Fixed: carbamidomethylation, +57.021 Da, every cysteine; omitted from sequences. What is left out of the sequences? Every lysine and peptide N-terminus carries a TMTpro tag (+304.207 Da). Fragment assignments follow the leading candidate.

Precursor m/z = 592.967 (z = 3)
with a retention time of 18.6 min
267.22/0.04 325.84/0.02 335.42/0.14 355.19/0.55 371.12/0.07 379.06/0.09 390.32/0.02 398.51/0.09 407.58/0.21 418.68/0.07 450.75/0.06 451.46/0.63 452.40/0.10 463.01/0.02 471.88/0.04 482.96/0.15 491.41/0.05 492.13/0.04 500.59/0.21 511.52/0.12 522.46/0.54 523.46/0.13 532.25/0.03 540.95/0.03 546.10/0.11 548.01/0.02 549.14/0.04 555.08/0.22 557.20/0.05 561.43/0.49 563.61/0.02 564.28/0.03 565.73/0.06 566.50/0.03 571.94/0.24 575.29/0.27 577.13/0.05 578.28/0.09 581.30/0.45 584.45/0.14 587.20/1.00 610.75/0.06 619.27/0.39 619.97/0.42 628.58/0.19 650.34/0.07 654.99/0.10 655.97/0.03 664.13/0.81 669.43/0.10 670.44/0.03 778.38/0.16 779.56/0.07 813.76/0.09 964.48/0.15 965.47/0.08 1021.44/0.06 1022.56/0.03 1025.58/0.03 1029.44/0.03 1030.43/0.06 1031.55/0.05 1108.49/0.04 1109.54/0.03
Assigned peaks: 587.20 -> prec-H2O³⁺; 664.13 -> b10²⁺; 451.46 -> y1; 522.46 -> y2; 561.43 -> b2-H2O; 619.27 -> b9-H2O²⁺; 555.08 -> b8²⁺; 407.58 -> y5²⁺; 500.59 -> y7²⁺; 628.58 -> b9²⁺; 778.38 -> b4; 964.48 -> b6; 482.96 -> b6²⁺; 335.42 -> y3²⁺; 523.46 -> y2 13C; 511.52 -> b7²⁺; 546.10 -> b8-H2O²⁺; 654.99 -> b10-H2O²⁺; 452.40 -> y1 13C; 669.43 -> y3; 398.51 -> y5-H2O²⁺; 379.06 -> y4²⁺; 965.47 -> b6 13C; 650.34 -> b3; 779.56 -> b4 13C; 1021.44 -> b7; 1108.49 -> b8; 471.88 -> y6²⁺; 670.44 -> y3 13C; 1022.56 -> b7 13C; 564.28 -> y8²⁺; 1109.54 -> b8 13C
Best candidate: NCAQGEGSM[Oxidation]AK
Assignment confidence: almost certain
Modified residues: oxidation on M9
Bond coverage: 8 of 10
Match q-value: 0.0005
Species: Homo sapiens
Observed mass: 1775.879 Da

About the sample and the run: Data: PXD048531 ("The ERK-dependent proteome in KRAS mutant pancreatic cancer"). Taxonomy: Homo sapiens. The sample: material: cultured cells; health: pancreatic ductal adenocarcinoma (KRAS mutant); extract: total peptides (global proteome); multiplexed conditions: SCH772984 1 uM vs vehicle (DMSO), 1 h and 24 h; fraction: 15. The proteins had been digested by trypsin. The instrument was Orbitrap Fusion Lumos, and the fragmentation method was CID. Fragment tolerance: 0.5 m/z.